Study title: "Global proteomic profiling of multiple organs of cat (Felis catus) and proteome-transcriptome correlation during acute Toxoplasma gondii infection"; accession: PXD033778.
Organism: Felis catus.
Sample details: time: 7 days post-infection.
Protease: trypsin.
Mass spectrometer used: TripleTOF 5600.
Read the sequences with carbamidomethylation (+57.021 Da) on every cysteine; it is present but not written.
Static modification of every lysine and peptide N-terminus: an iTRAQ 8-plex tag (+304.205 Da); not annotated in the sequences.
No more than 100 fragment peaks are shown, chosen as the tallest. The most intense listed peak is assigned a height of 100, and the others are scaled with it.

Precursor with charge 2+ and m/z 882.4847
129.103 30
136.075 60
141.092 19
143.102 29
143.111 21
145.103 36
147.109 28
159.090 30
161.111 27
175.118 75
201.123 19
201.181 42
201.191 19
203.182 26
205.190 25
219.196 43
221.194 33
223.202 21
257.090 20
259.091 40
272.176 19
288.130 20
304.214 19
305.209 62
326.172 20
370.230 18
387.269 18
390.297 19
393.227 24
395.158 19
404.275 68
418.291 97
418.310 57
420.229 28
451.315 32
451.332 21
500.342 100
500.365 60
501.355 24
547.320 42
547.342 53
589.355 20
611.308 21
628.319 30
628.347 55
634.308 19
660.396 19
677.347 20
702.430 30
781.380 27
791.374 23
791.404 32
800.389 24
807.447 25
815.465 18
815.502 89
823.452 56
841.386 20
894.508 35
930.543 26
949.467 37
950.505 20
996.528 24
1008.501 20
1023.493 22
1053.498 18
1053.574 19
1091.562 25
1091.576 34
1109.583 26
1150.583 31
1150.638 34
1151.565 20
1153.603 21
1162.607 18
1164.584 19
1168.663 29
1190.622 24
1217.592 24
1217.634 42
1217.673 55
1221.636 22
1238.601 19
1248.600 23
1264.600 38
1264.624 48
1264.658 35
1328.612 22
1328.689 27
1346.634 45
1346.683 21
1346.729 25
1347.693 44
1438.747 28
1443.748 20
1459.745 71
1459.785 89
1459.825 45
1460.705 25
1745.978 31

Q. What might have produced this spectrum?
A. LEGTEDLSDILVR (99%)

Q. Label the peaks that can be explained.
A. [(175.12, "y1"), (387.27, "y3"), (390.30, "a1"), (418.29, "b1"), (500.37, "y4"), (547.34, "b2"), (815.50, "y7"), (930.54, "y8"), (949.47, "b6"), (1217.63, "y11"), (1264.62, "b9"), (1328.69, "y12-H2O"), (1346.68, "y12")]